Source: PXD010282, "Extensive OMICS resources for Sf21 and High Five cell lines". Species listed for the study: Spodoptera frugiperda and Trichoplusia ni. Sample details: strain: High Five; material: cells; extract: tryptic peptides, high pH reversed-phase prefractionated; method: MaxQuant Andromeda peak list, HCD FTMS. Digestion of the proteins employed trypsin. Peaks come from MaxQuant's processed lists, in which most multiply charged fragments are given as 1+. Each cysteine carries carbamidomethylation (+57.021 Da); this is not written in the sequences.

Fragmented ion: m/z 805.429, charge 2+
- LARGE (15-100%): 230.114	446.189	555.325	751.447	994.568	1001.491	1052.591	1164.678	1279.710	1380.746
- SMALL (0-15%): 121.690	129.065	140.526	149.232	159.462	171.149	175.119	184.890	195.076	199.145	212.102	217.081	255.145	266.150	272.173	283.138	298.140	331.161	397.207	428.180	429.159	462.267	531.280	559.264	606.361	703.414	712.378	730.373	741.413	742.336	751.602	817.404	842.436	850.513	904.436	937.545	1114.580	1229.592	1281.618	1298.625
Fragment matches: 175.119 (y1) | 272.173 (y2) | 555.325 (y5) | 751.447 (y7) | 850.513 (y8) | 937.545 (y9) | 994.568 (y10) | 1164.678 (y12) | 1279.710 (y13) | 1380.746 (y14) | 230.114 (b2) | 331.161 (b3) | 446.189 (b4) | 255.145 (y2-17) | 212.102 (b2-18) | 428.180 (b4-18) | 429.159 (b4-17) | 742.336 (b8-18) | 217.081 (int. TD)
Call: TQTDIGGSVPVPSVPR [99%]
Formula: C69H116N20O24 | Calculated monoisotopic mass: 1608.8471 Da | Explained intensity: 69% | Cleavages seen: 10 of 15 | Observed mass: 1608.843 Da | Order taken from the database: T1-Q2, I5-G6, P10-V11, P12-V14